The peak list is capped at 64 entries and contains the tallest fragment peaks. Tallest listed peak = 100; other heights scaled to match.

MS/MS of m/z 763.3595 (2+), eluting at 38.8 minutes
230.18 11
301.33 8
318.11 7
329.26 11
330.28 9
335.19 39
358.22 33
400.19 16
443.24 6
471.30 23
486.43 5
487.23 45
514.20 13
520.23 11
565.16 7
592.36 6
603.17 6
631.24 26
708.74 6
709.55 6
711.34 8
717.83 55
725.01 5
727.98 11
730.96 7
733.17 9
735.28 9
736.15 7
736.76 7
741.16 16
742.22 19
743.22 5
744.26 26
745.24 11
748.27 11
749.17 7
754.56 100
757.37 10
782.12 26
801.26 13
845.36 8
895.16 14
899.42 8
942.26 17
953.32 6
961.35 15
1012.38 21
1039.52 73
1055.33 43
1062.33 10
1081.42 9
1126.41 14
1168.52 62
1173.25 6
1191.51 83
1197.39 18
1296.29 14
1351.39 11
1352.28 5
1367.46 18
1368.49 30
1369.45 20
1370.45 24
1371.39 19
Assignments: y2 (335.19), y4 (565.16), y5 (725.01), y6 (782.12), y7 (895.16), y8 (1055.33), y9 (1168.52), b1 (358.22), b2 (471.30), b3 (631.24), b4 (744.26), b5 (801.26), b6 (961.35), b7 (1062.33), b8 (1191.51), b9 (1351.39), y2-NH3 (318.11), a2 (443.24), a3 (603.17), p-H2O++ (754.56), b4 13C (745.24), b9 13C (1352.28)
Putative peptide: (+229.16)-QLC(+57.02)LGC(+57.02)TEC(+57.02)R, 0.99
Monoisotopic mass: 1524.7050 Da
Precursor mass error: -0.4 ppm
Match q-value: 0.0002
Order not fixed by the main ion series: none

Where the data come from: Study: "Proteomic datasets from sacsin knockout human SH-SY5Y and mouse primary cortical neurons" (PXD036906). Organism of origin: Mus musculus. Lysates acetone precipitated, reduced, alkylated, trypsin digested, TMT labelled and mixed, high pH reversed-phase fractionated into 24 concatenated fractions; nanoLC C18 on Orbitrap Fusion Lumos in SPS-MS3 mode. Proteins were cut into peptides with trypsin. Fragmentation = CID. Fragment tolerance: 0.5 m/z.